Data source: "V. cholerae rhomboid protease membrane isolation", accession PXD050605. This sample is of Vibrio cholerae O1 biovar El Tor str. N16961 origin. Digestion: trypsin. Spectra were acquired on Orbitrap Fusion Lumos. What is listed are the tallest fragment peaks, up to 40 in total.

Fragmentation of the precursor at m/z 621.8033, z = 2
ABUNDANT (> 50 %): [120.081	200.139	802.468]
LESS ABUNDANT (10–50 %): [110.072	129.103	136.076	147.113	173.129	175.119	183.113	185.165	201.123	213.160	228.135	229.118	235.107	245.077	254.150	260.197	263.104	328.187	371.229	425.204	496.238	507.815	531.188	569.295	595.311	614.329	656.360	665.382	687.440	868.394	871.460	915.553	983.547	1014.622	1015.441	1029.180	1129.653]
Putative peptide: NLFDSAVAKYD
Match confidence: almost certain
Modifications: none
Elemental formula: C56H83N13O19
Calculated monoisotopic mass: 1241.5928 Da
Cleavages seen: 5 of 10
From protein: Type IIA topoisomerase, B subunit (VC_1538, Q9KRU6)
Assignments:
200.139 → a2
120.081 → Imm-F
136.076 → Imm-Y
228.135 → b2
595.311 → y5
425.204 → y3
496.238 → y4
868.394 → y8